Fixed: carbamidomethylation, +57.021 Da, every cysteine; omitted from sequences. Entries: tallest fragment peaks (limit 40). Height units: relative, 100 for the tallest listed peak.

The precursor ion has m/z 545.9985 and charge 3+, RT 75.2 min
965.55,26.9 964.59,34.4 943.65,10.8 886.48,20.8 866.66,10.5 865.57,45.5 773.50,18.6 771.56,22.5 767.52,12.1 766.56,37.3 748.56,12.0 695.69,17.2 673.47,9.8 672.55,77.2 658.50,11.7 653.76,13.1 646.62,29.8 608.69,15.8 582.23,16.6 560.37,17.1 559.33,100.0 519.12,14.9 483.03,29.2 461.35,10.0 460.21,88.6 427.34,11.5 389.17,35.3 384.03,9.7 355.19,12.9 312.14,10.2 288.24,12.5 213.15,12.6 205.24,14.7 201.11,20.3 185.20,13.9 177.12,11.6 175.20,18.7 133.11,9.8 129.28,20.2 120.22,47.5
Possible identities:
1. (-17.03)-QTGLKPSAVVIVATIR, 0.99
Calculated mass: 1634.9719 Da
Mass error: +1.1 ppm
Explained intensity: 66%
Backbone bonds with an ion: 9 of 15
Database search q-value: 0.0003
From protein: Formate--tetrahydrofolate ligase (fhs, A9VZT0)
Location: 317-332
Species: Methylorubrum extorquens
Observed mass: 1634.974 Da
Residues whose order the peaks leave open: Q1-T2, G3-A8
Annotated peaks: {"559.33": "y5", "460.21": "y4", "672.55": "y6", "865.57": "b9", "766.56": "b8", "389.17": "y3", "964.59": "b10", "483.03": "b10 2+", "965.55": "b10 13C", "771.56": "y7", "175.20": "y1", "560.37": "y5 13C", "185.20": "a2", "213.15": "b2", "288.24": "y2", "767.52": "b8 13C", "748.56": "b8-H2O", "866.66": "b9 13C", "461.35": "y4 13C", "673.47": "y6 13C", "384.03": "b8 2+"}

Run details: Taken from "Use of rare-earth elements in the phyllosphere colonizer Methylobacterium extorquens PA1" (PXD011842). This sample is of Methylorubrum extorquens PA1 origin. Protease: trypsin. Instrument: Orbitrap Fusion (fragmentation by HCD). The fragment scans are low resolution (about ±0.5 m/z).